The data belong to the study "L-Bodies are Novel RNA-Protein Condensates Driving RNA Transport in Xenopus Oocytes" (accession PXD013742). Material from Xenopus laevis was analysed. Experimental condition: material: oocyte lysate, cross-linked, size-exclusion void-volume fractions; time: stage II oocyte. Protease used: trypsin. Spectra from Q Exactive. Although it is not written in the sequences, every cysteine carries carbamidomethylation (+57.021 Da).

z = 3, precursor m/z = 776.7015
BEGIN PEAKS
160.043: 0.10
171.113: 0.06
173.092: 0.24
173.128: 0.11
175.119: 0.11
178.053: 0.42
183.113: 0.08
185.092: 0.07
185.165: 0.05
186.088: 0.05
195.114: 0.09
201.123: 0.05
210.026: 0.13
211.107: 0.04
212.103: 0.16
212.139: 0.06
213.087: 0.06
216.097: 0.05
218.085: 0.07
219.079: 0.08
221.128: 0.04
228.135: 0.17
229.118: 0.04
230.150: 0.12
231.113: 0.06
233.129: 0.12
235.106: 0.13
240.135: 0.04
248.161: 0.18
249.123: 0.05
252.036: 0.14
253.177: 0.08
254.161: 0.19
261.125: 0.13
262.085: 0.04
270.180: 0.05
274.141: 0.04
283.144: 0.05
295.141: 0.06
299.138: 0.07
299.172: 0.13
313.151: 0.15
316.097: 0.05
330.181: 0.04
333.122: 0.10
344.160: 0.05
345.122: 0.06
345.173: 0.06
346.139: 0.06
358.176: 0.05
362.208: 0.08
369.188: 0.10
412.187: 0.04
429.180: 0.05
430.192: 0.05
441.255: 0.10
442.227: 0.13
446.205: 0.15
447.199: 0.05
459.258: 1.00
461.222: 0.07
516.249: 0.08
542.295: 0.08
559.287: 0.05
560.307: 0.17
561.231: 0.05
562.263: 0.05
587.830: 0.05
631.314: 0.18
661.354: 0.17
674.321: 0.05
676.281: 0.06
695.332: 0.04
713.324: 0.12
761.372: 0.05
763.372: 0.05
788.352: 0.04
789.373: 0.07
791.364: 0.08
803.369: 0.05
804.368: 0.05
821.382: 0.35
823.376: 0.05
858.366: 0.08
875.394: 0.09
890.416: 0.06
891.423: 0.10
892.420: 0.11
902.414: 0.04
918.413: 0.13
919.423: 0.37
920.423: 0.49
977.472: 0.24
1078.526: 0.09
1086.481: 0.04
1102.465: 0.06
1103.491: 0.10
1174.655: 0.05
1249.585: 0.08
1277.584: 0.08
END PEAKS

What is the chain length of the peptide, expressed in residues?
It has 21 residues.

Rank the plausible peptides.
{"INAM(ox)LDNSLDFTGVCTTPNTK": "99%"}

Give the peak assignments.
y2+ (248.16), y3+ (362.21), y4+ (459.26), y5+ (560.31), y6+ (661.35), y7+ (821.38), y9+ (977.47), y10+ (1078.53), b2+ (228.14), b3+ (299.17), b4+ (446.21), b5+ (559.29), b6+ (674.32), b7+ (788.35), b8+ (875.39), b10+ (1103.49), y2-H2O+ (230.15), y3-NH3+ (345.17), y3-NH3++ (173.09), y4-NH3+ (442.23), y4-H2O++ (221.13), y5-H2O+ (542.30), y7-H2O+ (803.37), y7-NH3+ (804.37), b2-NH3+ (211.11), b4-NH3+ (429.18), b8-NH3+ (858.37), b10-NH3+ (1086.48), internal TPN-H2O (295.14), internal TPN (313.15), internal NAM(ox) (333.12), internal LDNS (430.19)

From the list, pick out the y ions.
y2, y3, y4, y5, y6, y7, y9 and y10.